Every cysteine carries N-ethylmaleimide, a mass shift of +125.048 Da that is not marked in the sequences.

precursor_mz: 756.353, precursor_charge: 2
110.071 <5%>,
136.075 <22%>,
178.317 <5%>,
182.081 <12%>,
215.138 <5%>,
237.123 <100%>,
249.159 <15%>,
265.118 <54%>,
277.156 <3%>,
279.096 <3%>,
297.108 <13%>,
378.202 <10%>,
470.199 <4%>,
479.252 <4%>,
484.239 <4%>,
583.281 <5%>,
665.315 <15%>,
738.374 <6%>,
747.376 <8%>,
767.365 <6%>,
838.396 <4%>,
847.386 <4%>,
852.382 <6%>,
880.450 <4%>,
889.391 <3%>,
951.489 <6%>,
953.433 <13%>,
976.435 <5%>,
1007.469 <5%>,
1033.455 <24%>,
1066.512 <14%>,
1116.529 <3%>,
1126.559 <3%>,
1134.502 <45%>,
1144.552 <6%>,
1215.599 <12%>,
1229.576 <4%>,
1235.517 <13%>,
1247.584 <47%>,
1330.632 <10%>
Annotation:
  237.123 a2
  265.118 b2
  1247.584 y12
  1134.502 y11
  1033.455 y10
  136.075 immonium Y
  249.159 internal YL-CO
  665.315 y6
  297.108 y2
  182.081 y1
  1215.599 b12
  378.202 b3
  1330.632 b13
  1144.552 b11
  976.435 y9
  215.138 internal LT
  110.071 immonium H
  484.239 internal PTVAD
  1229.576 y12-H2O
  847.386 b8
  479.252 b4
  279.096 y2-H2O
  277.156 internal YL
  889.391 y8
  1126.559 b11-H2O
Top candidate: TYLTGSSHPTVADY
How sure: 99%
Calculated monoisotopic mass: 1510.6940 Da | Measured neutral mass: 1510.691 Da | Stretches of unproven order: T1-Y2, S7-H8, P9-V11

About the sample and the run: Species listed for the study: Yarrowia lipolytica and Rhodotorula toruloides. Recorded for this sample: strain: IFO0880; material: cells; method: label-free data-dependent acquisition, Orbitrap Fusion Lumos. Proteins were subjected to digestion with trypsin. Fragmentation was done with HCD.